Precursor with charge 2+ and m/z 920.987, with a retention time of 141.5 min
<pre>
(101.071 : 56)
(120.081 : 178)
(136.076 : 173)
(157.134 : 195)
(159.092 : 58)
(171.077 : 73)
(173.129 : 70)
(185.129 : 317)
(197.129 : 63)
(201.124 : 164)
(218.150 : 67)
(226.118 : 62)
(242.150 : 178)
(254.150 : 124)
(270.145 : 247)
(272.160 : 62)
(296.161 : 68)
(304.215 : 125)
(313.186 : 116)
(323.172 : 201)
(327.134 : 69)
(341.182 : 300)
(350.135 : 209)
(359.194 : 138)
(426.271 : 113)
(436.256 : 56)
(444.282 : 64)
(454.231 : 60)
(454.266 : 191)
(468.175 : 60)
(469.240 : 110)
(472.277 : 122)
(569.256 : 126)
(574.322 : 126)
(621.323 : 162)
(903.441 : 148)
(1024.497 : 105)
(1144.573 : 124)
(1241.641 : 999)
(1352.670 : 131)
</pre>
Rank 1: ALSSLQPGALDDVENLAK, 0.99
Molecular formula: C79H133N21O29
Explained intensity: 63%
Backbone bonds with an ion: 8 of 17
Organism: Homo sapiens
Specificity: one end was not made by the enzyme
What each peak is: Imm-Q 101.071 | a2 157.134 | b2 185.129 | y2-NH3 201.124 | y2 218.150 | int(QP) 226.118 | int(LQ) 242.150 | b3-H2O 254.150 | b3 272.160 | b4-H2O 341.182 | b4 359.194 | a5 444.282 | int(PGALD) 454.231 | b5-H2O 454.266 | b5 472.277 | int(PGALDD) 569.256 | y5 574.322 | y12^2 621.323 | y8 903.441 | y12 1241.641 | y13-NH3 1352.670

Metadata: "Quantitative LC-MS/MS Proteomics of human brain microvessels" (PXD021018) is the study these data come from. Taxonomy: Homo sapiens. Recorded for this sample: material: brain microvessels; extract: tryptic peptides (FASP). Proteins were subjected to digestion with trypsin. Spectra were recorded on Q Exactive HF using HCD fragmentation.